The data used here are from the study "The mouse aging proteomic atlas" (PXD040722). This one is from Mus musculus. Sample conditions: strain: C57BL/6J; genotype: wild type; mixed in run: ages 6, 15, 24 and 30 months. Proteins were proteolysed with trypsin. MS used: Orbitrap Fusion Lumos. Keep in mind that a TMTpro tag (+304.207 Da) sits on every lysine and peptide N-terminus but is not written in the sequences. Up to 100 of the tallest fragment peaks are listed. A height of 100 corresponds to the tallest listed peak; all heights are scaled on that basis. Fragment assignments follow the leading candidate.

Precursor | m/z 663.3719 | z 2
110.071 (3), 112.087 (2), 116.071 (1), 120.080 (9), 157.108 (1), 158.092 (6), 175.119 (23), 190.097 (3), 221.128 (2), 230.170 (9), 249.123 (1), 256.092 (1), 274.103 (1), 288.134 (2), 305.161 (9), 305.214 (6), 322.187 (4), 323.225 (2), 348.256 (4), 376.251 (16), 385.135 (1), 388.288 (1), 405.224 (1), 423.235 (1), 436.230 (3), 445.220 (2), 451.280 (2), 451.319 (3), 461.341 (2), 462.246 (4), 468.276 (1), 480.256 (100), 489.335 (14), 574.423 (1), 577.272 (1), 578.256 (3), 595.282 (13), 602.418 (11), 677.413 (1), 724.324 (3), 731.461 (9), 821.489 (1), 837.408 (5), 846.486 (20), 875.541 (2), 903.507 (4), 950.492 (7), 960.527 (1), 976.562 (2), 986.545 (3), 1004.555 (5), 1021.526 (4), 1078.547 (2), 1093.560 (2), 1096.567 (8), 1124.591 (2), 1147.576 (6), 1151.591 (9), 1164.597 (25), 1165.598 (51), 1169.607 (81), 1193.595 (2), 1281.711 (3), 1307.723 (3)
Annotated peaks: R-NH3 immonium (112.087), F immonium (120.080), y1-H2O (157.108), y1-NH3 (158.092), y1 (175.119), TF-CO internal (221.128), TF internal (249.123), DGT-H2O internal (256.092), DGT internal (274.103), y2-NH3 (305.161), tag ion (305.214), y2 (322.187), a1 (348.256), b1 (376.251), y3-H2O (405.224), y3 (423.235), a2 (461.341), y4-H2O (462.246), y4 (480.256), b2 (489.335), a3 (574.423), y5-H2O (577.272), y5-NH3 (578.256), y5 (595.282), b3 (602.418), y6 (724.324), b4 (731.461), y7 (837.408), b5 (846.486), b6 (903.507), y8 (950.492), a7 (976.562), b7-H2O (986.545), b7 (1004.555)
Interpretation: ALLEDGTFR [very high, 99%]
Elemental formula: C53[13C]7H97N13[15N]2O18
Calculated mass: 1324.7312 Da
Mass error: -1.4 ppm
Intensity explained: 55%
Bond coverage: 8 of 8
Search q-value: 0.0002
Source protein: NmrA-like family domain-containing protein 1 (Nmral1, Q8K2T1)
Protein positions: 23-31